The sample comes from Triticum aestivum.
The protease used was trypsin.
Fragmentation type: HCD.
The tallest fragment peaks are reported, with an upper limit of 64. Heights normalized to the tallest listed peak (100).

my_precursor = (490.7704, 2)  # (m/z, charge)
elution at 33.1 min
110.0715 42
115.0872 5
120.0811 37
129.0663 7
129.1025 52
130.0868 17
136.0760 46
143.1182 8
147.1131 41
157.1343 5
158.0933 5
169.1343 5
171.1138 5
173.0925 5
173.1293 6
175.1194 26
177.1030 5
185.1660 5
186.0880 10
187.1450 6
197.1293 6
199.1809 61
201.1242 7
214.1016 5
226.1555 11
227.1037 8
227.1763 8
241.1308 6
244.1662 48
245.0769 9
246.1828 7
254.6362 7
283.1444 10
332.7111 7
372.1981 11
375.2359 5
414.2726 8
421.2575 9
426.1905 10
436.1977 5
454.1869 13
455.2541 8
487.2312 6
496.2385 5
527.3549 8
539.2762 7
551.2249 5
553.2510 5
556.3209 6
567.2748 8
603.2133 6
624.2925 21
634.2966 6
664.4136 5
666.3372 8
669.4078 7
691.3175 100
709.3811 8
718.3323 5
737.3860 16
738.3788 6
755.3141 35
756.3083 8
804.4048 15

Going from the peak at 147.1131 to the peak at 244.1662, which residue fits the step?
A gap of 97.0531 fits proline (P), residue mass 97.0528.

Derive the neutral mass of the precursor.
Taking the proton mass 1.00728 off the m/z and then multiplying by 2 gives 979.526 Da.

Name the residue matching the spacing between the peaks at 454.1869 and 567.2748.
The observed gap, 113.0879, agrees with the residue mass of leucine or isoleucine (L/I), 113.0841.

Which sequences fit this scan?
AGGMHIGLPK
Assignment confidence: almost certain
Also possible: none in contention

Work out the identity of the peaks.
110.0715 (imm H), 129.0663 (b2), 129.1025 (y1-H2O), 130.0868 (y1-NH3), 147.1131 (y1), 158.0933 (a3), 186.0880 (b3), 226.1555 (y2-H2O), 244.1662 (y2), 332.7111 (y6(2+)), 414.2726 (y4), 421.2575 (int(HIGL)), 426.1905 (a5), 454.1869 (b5), 455.2541 (y9(2+)), 527.3549 (y5), 539.2762 (a6), 567.2748 (b6), 624.2925 (b7), 664.4136 (y6)